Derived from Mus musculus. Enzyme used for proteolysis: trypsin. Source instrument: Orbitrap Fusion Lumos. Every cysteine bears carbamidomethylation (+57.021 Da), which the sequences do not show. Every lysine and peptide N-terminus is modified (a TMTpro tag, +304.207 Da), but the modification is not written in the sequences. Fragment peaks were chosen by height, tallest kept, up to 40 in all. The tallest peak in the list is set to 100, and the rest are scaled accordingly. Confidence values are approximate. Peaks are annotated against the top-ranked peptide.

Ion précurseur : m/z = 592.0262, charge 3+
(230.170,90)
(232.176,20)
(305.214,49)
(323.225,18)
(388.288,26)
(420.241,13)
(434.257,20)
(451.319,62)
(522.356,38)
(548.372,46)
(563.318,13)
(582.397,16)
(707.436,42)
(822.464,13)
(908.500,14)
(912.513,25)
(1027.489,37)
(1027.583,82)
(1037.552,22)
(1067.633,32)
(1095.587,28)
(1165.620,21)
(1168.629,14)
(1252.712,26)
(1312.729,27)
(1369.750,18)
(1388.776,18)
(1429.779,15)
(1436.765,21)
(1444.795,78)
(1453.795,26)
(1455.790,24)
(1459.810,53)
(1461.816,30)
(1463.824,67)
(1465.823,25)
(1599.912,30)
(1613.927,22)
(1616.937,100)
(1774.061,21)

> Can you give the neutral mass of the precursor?
Mass (neutral) 1773.057 Da, computed as (m/z − 1.00728) × 3.

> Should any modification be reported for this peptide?
No, none.

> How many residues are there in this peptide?
8 amino acid residues.

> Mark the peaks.
tag ion = 305.21; y1 = 451.32; y2 = 522.36; y4 = 707.44; y5 = 822.46; y7 = 1037.55; b4 = 1067.63; b6 = 1252.71; prec = 1774.06

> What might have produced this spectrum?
{"KNTDNAAK": "very high, 99%"}

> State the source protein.
RNA transcription, translation and transport factor protein (RTRAF, Q9CQE8), residues 108 to 115.